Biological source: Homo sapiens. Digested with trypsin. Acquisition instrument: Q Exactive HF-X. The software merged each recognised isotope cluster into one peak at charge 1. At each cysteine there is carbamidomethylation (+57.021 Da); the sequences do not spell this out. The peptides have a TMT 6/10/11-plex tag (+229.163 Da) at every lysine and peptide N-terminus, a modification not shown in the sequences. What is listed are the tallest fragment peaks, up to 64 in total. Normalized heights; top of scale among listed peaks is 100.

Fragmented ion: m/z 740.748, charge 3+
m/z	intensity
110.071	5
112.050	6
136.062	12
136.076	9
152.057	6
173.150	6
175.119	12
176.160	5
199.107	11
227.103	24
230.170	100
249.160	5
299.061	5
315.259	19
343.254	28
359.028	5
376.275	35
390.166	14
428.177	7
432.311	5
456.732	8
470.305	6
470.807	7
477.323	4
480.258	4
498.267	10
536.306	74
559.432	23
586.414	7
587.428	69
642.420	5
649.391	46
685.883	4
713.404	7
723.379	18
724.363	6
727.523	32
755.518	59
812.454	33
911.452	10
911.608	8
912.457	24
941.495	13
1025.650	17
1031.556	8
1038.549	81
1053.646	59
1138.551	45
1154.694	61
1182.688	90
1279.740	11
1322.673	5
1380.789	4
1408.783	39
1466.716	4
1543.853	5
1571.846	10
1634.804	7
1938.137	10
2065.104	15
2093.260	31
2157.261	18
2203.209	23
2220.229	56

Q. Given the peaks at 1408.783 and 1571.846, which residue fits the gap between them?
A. Spacing 163.063 -> tyrosine (Y), residue mass 163.063.

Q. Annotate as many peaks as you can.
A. 376.275 (y1 +K), 536.306 (y2 +C), 649.391 (y3 +L), 812.454 (y4 +Y), 941.495 (y5 +E), 1038.549 (y6 +P), 587.428 (b1 +K), 755.518 (b3 +PA), 470.305 (b5++ +PS), 1053.646 (b6 +N), 1182.688 (b7 +E), 1279.740 (b8 +P), 1408.783 (b9 +E), 1571.846 (b10 +Y), 724.363 (y10-H2O++), 559.432 (a1), 727.523 (a3), 1025.650 (a6), 1154.694 (a7), 1380.789 (a9), 1543.853 (a10), 2220.229 (p), 199.107 (internal EP-CO), 227.103 (internal EP), 390.166 (internal PEY), 428.177 (internal PSNE), 136.076 (Y immonium), 230.170 (tag ion), 470.807 (b5++ isotope)

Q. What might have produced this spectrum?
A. KPAPSNEPEYLCK
Probability correct: 99%

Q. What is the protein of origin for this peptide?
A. Chromodomain-helicase-DNA-binding protein 2 (CHD2, O14647), residues 404 to 416.

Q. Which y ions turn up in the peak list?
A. y1, y2, y3, y4, y5 and y6.